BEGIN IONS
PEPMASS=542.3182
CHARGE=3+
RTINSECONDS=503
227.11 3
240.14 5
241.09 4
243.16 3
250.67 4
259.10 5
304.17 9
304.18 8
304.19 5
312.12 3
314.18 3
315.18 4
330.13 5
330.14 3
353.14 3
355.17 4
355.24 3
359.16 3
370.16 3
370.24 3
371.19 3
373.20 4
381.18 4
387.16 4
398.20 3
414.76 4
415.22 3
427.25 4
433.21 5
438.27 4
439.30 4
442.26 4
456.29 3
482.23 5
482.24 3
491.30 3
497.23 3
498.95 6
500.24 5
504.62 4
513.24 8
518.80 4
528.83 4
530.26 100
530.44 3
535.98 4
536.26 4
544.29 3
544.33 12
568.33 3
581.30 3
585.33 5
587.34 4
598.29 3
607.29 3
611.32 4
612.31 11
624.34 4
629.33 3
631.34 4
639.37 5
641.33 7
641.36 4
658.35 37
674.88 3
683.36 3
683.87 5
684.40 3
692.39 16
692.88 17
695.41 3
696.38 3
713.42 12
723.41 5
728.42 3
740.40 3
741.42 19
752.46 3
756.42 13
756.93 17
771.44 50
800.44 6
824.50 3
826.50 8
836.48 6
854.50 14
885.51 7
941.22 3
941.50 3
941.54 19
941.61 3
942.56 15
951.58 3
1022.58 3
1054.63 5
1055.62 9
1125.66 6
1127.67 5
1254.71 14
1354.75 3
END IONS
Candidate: IKEEALGLIKPEER (confidence 0.99)
Molecular formula: C72H125N19O23
Mass error: +8.1 ppm
Matched intensity: 52%
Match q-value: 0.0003
Measured neutral mass: 1623.933 Da
Residues the ladder does not order: E12-R14
What each peak is:
530.26	y4
771.44	y6
658.35	y5
741.42	b7
941.54	y8
692.39	y12(2+)
854.50	b8
1254.71	y11
756.42	y13(2+)
713.42	a7
826.50	a8
513.24	y4-17
641.33	y5-17
836.48	b8-18
1125.66	y10
683.87	y12-17(2+)
433.21	y3
723.41	b7-18
1054.63	y9
330.13	internal EEA
518.80	y9-18(2+)
504.62	y13(3+)
684.40	b6
371.19	internal EALG
312.12	internal EEA-18

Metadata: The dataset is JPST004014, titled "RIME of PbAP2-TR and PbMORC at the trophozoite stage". organism=Plasmodium berghei. The study asks which proteins interact with the transcriptional repressor PbAP2-TR and the putative chromatin remodeler PbMORC in asexual blood-stage Plasmodium berghei. GFP-tagged PbAP2-TR and PbMORC parasites, with pbap2-g disrupted, were collected from infected mouse blood at 12 h post infection (trophozoite stage) and subjected to RIME with an anti-GFP antibody. Wild-type parasites served as the control. Conditions of this sample: material: parasites from infected mouse whole blood; time: 12 h post infection (trophozoite stage); extract: anti-GFP chromatin immunoprecipitation (RIME). Protease used: trypsin.